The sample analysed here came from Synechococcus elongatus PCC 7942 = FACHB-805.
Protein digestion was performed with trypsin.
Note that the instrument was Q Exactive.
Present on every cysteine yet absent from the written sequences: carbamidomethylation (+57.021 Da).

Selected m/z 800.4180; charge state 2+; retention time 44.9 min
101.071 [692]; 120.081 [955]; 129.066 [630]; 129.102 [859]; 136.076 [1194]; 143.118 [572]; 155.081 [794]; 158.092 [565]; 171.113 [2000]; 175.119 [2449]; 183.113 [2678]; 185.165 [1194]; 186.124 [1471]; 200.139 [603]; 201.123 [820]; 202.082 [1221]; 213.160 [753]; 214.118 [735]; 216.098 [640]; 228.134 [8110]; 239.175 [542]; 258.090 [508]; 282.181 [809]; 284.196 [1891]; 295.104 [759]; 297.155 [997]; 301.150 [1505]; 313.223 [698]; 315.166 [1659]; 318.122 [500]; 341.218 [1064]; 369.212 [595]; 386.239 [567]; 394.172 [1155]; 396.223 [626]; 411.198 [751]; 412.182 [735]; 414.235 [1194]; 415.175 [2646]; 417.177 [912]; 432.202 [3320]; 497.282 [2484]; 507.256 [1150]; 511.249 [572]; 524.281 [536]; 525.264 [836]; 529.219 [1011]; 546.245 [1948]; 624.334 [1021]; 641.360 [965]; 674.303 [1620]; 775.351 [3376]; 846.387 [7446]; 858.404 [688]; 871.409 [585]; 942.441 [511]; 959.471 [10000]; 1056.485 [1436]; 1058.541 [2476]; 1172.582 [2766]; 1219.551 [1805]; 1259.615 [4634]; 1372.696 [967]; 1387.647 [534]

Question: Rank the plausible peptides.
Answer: GAVLSNVIATQNPCR (prob. 99%)

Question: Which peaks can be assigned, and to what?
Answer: 101.07 [a(2)], 129.07 [b(2)], 143.12 [AV-CO internal], 158.09 [y(1)-NH3], 171.11 [AV internal], 175.12 [y(1)], 183.11 [LS-H2O internal], 185.17 [VL-CO internal], 186.12 [NV-CO internal], 200.14 [a(3)], 201.12 [LS internal], 202.08 [SN internal], 213.16 [VL internal], 214.12 [NV internal], 228.13 [b(3)], 258.09 [PC internal], 284.20 [AVL internal], 297.16 [LSN-H2O internal], 301.15 [SNV internal], 313.22 [a(4)], 315.17 [LSN internal], 318.12 [y(2)-NH3], 341.22 [b(4)], 414.24 [VLSN internal], 415.18 [y(3)-NH3], 432.20 [y(3)], 524.28 [b(6)-H2O], 525.26 [b(6)-NH3], 529.22 [y(4)-NH3], 546.25 [y(4)], 624.33 [b(7)-NH3], 641.36 [b(7)], 674.30 [y(5)], 775.35 [y(6)], 846.39 [y(7)], 942.44 [y(8)-NH3], 959.47 [y(8)], 1058.54 [y(9)], 1172.58 [y(10)], 1259.62 [y(11)], 1372.70 [y(12)]

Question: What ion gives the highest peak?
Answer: m/z 959.471 represents y(8), namely the last 8 residues (IATQNPCR), charge 1+.